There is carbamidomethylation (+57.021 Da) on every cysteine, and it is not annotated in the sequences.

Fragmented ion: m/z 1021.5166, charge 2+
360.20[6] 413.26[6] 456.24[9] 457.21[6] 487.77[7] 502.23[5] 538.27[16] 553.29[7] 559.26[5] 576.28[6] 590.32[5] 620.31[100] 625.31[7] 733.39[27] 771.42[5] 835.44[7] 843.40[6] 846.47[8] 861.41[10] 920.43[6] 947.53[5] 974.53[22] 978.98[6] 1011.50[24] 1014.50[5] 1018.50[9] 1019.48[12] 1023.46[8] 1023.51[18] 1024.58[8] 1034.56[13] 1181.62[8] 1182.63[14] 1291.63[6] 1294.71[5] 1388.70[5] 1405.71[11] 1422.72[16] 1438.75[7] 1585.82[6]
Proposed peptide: VNQDFGSIFSTLLPGTMSK (0.85)
Modified residues: none; Elemental formula: C91H144N22O29S; Calculated monoisotopic mass: 2041.0190 Da; Share of listed intensity explained: 51%; Bond coverage: 9 of 18; Measured neutral mass: 2041.019 Da
Annotated peaks: b4 (457.21); y6 (620.31); y7 (733.39); b8-H2O (843.40); y8 (846.47); b8 (861.41); y9 (947.53); y10 (1034.56); y11 (1181.62); b12-H2O (1291.63); y12 (1294.71); b13-NH3 (1405.71); b13 (1422.72); y14 (1438.75); y15 (1585.82)

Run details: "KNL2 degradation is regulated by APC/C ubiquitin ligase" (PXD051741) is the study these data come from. Derived from Arabidopsis thaliana. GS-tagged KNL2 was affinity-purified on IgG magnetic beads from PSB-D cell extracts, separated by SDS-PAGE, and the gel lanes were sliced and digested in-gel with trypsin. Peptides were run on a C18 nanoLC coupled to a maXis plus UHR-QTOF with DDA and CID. Experimental condition: extract: IgG bead affinity purification, in-gel tryptic digest. The protease here was trypsin. The mass spectrometer used for acquisition was maXis.